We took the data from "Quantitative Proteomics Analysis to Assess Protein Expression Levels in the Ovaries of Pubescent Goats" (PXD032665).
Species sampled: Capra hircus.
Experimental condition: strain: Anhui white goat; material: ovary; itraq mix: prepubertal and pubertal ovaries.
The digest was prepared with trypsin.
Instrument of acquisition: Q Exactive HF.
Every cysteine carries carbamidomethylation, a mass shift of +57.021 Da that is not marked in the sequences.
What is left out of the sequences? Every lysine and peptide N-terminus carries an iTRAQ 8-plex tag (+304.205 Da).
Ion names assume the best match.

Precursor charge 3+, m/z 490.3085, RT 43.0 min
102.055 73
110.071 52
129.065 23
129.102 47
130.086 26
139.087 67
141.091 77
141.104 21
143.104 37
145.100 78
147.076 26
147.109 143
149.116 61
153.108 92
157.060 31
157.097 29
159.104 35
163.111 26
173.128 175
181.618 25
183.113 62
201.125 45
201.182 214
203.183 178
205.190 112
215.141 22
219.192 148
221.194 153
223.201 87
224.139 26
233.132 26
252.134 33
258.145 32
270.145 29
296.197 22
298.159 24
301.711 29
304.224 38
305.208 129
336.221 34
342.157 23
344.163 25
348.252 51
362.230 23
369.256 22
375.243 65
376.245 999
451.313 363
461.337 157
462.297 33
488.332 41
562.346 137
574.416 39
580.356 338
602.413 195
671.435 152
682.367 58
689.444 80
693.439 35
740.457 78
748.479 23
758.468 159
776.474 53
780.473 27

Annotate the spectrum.
102.055 is imm(E), 305.208 is cleaved tag, 348.252 is a1, 376.245 is b1, 451.313 is y1, 461.337 is a2, 562.346 is y2-H2O, 574.416 is a3, 580.356 is y2, 602.413 is b3, 671.435 is b4-H2O, 689.444 is b4, 693.439 is y3, 748.479 is a5, 758.468 is b5-H2O, 776.474 is b5, 780.473 is y4

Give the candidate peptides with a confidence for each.
1. ALLSSIEK | 0.99

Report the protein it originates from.
Phosphoribosyltransferase domain-containing protein (A0A8C2RH04), residues 163 to 170; the same sequence is also encoded elsewhere (other genes: 8).